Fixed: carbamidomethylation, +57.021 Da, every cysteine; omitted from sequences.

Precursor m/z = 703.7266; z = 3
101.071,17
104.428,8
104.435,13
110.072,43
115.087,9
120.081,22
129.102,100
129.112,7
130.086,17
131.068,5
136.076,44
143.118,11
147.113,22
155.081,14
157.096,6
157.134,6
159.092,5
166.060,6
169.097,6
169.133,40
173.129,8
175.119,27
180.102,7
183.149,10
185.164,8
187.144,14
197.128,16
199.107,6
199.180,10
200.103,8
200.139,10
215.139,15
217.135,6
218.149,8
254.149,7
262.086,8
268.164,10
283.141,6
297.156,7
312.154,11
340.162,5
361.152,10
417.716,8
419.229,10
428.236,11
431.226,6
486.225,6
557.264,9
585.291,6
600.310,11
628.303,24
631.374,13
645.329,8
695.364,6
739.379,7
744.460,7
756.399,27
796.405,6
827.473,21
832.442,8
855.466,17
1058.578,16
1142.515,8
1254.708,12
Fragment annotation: {"147.11": "y1", "218.15": "y2", "631.37": "y6", "744.46": "y7", "1058.58": "y10", "1254.71": "y12", "486.23": "b4", "557.26": "b5", "628.30": "b6", "756.40": "b7", "855.47": "b8", "428.24": "b8^2", "129.10": "y1-H2O", "130.09": "y1-NH3", "200.14": "y2-H2O", "340.16": "b3-NH3", "739.38": "b7-NH3", "419.23": "b8-H2O^2", "129.11": "a1", "600.31": "a6", "827.47": "a8", "312.15": "int(PVD)", "101.07": "imm. Q"}
Best hit: REAEAAKVPVDQALAQTLAK - firm, 99%
Mods: none; Elemental formula: C91H157N27O30; Monoisotopic mass: 2108.1590 Da; Backbone bonds with an ion: 10 of 19; Organism: Bordetella bronchiseptica; Precursor neutral mass: 2108.158 Da

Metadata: Source organism: Bordetella bronchiseptica. The sample: material: cells; medium: Stainer-Scholte medium. The protein sample was treated with trypsin for digestion. Run on Q Exactive.